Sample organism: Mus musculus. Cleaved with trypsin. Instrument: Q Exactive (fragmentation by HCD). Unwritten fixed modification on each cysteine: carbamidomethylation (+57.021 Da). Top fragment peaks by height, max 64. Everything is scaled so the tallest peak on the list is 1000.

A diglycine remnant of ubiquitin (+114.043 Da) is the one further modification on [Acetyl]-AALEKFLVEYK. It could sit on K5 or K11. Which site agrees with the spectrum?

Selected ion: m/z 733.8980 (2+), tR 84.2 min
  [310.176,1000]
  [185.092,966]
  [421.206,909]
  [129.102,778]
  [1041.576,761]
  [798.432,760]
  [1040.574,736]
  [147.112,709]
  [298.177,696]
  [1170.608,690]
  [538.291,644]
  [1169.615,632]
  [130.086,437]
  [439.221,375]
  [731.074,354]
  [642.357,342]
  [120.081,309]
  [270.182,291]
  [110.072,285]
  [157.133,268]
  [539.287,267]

Ion(s) y1 at 147.112, y2 at 310.176 and y3 at 439.221: match for K5, no match for K11. The modification is assigned to K5: [Acetyl]-AALEK[GG]FLVEYK.

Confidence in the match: almost certain, 99%
What each peak is: 120.08 = Imm-F | 129.10 = y1-H2O | 130.09 = y1-NH3 | 147.11 = y1 | 185.09 = b2 | 270.18 = a3 | 298.18 = b3 | 310.18 = y2 | 421.21 = y3-H2O | 439.22 = y3 | 538.29 = y4 | 798.43 = y6 | 1040.57 = y7 | 1041.58 = y7 13C | 1169.62 = y8